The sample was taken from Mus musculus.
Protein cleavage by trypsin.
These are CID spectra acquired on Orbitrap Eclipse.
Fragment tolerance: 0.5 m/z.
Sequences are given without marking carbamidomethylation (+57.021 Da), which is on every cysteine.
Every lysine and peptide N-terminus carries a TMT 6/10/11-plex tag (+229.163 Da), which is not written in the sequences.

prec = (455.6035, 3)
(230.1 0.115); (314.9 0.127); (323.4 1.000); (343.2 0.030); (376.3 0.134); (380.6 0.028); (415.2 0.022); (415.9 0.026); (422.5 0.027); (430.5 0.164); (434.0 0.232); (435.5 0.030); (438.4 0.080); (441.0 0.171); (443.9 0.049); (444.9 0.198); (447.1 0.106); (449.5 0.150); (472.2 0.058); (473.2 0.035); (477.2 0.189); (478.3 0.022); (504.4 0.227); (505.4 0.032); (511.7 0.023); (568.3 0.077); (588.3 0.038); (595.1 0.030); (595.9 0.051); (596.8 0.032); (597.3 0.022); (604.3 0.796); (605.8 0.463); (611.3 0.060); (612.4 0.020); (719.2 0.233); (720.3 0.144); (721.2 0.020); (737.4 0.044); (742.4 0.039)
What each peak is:
m/z 376.3: y1
m/z 477.2: y2
m/z 737.4: y4
m/z 447.1: y5(2+)
m/z 511.7: y6(2+)
m/z 343.2: b1
m/z 472.2: b2
m/z 314.9: b3(2+)
m/z 444.9: b5(2+)
m/z 588.3: y3-H2O
m/z 438.4: y5-H2O(2+)
m/z 611.3: b3-NH3
m/z 449.5: precursor-H2O(3+)
m/z 478.3: y2+i
m/z 612.4: b3-NH3+i
Putative IDs:
1. LERMETK (0.99)
Modified residues: only the fixed ones
Chemical formula: C53[13C]8H107N13[15N]2O17S
Calculated mass: 1363.7899 Da
Precursor error: -0.9 ppm
Explained intensity: 24%
Bonds covered: 5 of 6
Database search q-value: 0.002
From protein: Cytosolic acyl coenzyme A thioester hydrolase (Acot7, Q91V12)
Protein positions: 200-206
Species: Mus musculus
Residues the ladder does not order: M4-E5